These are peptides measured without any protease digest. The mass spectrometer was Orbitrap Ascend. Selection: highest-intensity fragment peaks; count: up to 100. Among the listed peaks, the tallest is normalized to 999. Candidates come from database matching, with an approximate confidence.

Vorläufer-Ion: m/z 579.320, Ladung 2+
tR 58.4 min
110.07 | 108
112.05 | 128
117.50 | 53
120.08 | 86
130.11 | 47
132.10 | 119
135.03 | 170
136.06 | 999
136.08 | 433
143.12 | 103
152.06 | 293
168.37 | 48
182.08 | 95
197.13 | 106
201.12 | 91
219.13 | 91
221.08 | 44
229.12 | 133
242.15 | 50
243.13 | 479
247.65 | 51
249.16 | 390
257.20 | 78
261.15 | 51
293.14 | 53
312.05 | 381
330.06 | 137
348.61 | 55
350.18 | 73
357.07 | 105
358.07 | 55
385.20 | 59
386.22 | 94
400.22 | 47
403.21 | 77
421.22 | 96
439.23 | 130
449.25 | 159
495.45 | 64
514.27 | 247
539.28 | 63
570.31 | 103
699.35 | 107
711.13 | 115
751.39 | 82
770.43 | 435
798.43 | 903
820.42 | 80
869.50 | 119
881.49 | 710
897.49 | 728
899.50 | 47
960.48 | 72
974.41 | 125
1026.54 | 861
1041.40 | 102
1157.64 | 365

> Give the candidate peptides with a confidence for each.
- YLHREVVEL (secure)

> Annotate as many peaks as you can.
110.07 Imm-H; 132.10 y1; 136.08 Imm-Y; 201.12 EV-CO internal; 229.12 EV internal; 243.13 y2-H2O; 249.16 a2; 261.15 y2; 350.18 b5²⁺; 386.22 a3; 449.25 b7²⁺; 570.31 b4; 699.35 b5; 770.43 a6; 798.43 b6; 869.50 a7; 881.49 y7; 897.49 b7; 1026.54 b8; 1157.64 prec

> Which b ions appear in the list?
b4, b5, b6, b7 and b8.

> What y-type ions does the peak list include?
y1, y2 and y7.

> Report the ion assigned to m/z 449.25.
m/z 449.25 = b7²⁺; the first 7 residues (YLHREVV), charge 2+.